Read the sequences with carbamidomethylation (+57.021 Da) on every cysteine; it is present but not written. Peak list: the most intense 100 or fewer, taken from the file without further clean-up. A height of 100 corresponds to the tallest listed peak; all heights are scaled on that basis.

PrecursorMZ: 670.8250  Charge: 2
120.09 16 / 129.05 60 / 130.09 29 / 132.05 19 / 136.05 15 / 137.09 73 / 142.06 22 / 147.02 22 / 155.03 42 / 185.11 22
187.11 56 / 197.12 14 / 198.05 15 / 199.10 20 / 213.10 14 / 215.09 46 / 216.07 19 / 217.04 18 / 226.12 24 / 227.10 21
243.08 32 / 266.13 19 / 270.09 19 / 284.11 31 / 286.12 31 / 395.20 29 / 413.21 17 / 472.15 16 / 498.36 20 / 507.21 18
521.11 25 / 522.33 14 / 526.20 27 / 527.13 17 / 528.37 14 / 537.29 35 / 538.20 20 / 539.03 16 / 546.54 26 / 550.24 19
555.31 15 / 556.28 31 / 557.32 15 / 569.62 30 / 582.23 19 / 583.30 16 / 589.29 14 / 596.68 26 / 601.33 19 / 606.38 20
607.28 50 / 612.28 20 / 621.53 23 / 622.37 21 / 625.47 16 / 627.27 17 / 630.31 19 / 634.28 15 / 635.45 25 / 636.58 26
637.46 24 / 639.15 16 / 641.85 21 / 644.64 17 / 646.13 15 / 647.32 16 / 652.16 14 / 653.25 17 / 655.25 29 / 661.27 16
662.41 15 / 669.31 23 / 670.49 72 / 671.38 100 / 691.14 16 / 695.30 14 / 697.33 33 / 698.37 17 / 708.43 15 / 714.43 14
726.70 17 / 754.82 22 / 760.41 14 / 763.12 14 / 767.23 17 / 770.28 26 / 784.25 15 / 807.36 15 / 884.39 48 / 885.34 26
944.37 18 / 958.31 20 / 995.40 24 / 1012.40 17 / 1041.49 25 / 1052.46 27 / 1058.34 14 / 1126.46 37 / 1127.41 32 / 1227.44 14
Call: LTNQNDELEEK(+8)
Certainty: very strong
Formula: C48[13C]6H89N13[15N]2O24; Theoretical neutral mass: 1339.6347 Da; Precursor mass error: +0.6 ppm; Bonds covered: 10 of 10; Protein: TATA element modulatory factor (TMF1, P82094); Location: 1024-1034; Residues whose order the peaks leave open: none
Peaks accounted for: 155.03 = y1, 284.11 = y2, 413.21 = y3, 526.20 = y4, 655.25 = y5, 770.28 = y6, 884.39 = y7, 1012.40 = y8, 1126.46 = y9, 1227.44 = y10, 215.09 = b2, 137.09 = y1-H2O, 266.13 = y2-H2O, 197.12 = b2-H2O, 187.11 = a2, 885.34 = y7 isotope, 1127.41 = y9 isotope

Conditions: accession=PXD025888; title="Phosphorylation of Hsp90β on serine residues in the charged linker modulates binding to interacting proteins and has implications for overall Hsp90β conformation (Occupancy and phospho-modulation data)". The sample analysed here came from Homo sapiens. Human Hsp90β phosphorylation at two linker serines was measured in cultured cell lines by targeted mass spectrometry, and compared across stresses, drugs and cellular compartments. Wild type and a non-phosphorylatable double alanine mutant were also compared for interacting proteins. Acquired on Orbitrap Fusion. Low-resolution MS/MS; allow 0.5 m/z on fragment masses.